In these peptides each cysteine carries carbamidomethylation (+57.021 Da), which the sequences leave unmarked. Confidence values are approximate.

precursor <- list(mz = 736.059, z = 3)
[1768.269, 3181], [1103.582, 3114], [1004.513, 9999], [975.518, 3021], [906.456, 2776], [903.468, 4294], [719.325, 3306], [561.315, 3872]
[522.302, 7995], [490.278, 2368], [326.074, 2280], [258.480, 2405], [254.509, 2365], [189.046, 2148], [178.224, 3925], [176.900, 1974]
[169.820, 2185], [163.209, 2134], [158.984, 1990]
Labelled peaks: y4 at 490.278, y5 +A at 561.315, y8 +NDI at 903.468, y9 +T at 1004.513, b5 at 522.302, b10 at 975.518, b11 +Q at 1103.582
Peptide call: HTAVIPIAGDQVTNDIAMALR [high]
Matched intensity: 53%
Bond coverage: 7 of 20
Precursor neutral mass: 2205.155 Da

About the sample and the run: Proteins were digested with trypsin. Acquisition details: instrument Orbitrap Fusion Lumos, fragmentation HCD.